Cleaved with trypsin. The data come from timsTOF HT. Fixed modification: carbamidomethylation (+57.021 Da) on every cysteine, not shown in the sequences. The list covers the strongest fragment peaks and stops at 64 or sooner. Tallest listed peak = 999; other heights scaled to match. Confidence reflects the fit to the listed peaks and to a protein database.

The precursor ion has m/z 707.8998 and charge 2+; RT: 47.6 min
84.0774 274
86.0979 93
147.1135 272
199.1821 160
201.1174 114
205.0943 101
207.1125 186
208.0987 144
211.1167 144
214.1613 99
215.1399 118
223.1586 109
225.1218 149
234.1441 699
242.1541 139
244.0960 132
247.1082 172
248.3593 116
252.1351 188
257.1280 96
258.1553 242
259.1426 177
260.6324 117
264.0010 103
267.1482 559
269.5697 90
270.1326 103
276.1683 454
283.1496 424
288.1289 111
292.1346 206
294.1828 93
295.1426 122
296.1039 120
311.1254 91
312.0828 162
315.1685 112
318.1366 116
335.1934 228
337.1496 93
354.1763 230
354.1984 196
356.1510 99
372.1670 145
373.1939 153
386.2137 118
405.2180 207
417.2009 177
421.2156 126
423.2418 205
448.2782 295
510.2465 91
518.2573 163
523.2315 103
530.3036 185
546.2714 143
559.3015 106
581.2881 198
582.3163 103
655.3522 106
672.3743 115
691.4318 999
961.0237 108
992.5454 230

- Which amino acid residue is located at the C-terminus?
  That is lysine (K).

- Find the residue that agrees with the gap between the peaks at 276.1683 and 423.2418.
  A residue mass of 147.0684, that of phenylalanine (F), matches the observed gap of 147.0735.

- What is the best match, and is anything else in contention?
  KFFSAVSTVLTSK
Estimated confidence: 0.99

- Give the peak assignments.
  imm(L/I) (86.0979), y1 (147.1135), y2 (234.1441), b2-H2O (258.1553), b2-NH3 (259.1426), b2 (276.1683), y3 (335.1934), b3 (423.2418), y4 (448.2782), b11-H2O 2+ (582.3163), y10 (992.5454)

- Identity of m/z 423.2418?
  The annotation at m/z 423.2418 is b3, which stands for the first 3 residues (KFF), charge 1+.